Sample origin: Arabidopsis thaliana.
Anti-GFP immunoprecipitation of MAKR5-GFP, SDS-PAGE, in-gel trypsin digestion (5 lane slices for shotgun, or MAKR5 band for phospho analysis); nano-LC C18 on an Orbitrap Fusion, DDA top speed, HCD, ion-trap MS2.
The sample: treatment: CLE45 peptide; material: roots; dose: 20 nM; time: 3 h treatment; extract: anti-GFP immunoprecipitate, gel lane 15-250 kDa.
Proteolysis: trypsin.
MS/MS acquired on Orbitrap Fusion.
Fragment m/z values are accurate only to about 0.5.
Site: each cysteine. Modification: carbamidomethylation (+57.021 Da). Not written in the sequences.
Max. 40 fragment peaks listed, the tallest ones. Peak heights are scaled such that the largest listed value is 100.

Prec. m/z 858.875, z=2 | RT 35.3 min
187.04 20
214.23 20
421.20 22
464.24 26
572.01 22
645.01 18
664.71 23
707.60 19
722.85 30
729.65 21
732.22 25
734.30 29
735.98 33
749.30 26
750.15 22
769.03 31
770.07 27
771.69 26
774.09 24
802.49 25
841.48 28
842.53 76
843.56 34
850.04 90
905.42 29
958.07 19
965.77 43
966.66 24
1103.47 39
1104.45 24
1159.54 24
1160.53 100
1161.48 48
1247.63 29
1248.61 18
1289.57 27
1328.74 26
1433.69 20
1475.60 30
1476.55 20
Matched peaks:
734.30 → y5
905.42 → y7 +GN
1103.47 → y9 +PT
1160.53 → y10 +G
1289.57 → y11 +E
1475.60 → y13 +GE
572.01 → y10-H2O 2+
214.23 → a2
850.04 → precursor-H2O 2+
1104.45 → y9 13C
1161.48 → y10 13C
1476.55 → y13 13C
Call: QLGEEGPTGNEWEDR
Chance of being right: 0.90
Other possibilities: none found
Mods: none; Elemental formula: C71H105N21O29; Theoretical neutral mass: 1715.7387 Da; Intensity explained: 39%; Bond coverage: 6 of 14; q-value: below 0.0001; Order taken from the database: Q1-L2, G3-E4, P7-T8, G9-N10, E11-R15